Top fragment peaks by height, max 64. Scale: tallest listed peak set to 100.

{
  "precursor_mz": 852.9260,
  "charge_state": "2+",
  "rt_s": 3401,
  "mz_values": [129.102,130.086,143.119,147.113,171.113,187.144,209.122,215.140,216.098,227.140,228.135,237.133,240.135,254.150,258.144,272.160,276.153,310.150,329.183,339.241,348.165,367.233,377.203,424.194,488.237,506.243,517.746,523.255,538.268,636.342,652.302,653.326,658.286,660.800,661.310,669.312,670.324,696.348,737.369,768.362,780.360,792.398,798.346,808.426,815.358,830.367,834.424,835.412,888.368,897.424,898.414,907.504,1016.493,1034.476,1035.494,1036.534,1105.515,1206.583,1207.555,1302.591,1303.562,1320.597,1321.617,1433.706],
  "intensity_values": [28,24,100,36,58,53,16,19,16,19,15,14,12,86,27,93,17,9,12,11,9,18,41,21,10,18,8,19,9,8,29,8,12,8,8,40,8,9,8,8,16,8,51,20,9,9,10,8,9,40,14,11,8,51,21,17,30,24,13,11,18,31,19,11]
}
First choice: GITINTAHVEYETEK - secure
Formula: C74H117N19O27
Calculated monoisotopic mass: 1703.8366 Da
Matched intensity: 78%
Bond coverage: 13 of 14
Protein match: Elongation factor Tu (tuf, Q04N79)
Position in protein: 63-77
Protein's organism: Streptococcus pneumoniae
Measured neutral mass: 1703.837 Da
Order not fixed by the main ion series: G1-I2
Fragment matches:
ion	m/z
a2	143.119
b3	272.160
b3-H2O	254.150
b2	171.113
internal IT-CO	187.144
y8	1034.476
y6	798.346
y3	377.203
y7	897.424
y5	669.312
y1	147.113
y11	1320.597
y9	1105.515
y11-NH3++	652.302
y1-H2O	129.102
y2-H2O	258.144
y10	1206.583
y1-NH3	130.086
internal NTAH	424.194
b8	808.426
internal IT	215.140
y4	506.243
b4-H2O	367.233
y11-NH3	1303.562
b10	1036.534
y2	276.153
internal NT	216.098
internal IN	228.135
internal HV	237.133
internal TIN	329.183
y11-H2O	1302.591
y12	1433.706
b9	907.504
y4-H2O	488.237
internal TAH	310.150
y8++	517.746
y11++	660.800

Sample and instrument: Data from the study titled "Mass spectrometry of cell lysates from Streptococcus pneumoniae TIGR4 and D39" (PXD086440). Species listed for the study: Streptococcus pneumoniae TIGR4 and Streptococcus pneumoniae D39. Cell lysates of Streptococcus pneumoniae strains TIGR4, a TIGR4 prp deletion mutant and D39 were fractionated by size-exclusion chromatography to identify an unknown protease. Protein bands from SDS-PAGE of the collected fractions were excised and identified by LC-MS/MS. Experimental condition: strain: TIGR4; genotype: wild type; material: cell lysate; extract: size-exclusion fractions 4-5, >10 kDa, SDS-PAGE band. Proteins were subjected to digestion with trypsin. What were the spectra measured on? Q Exactive HF.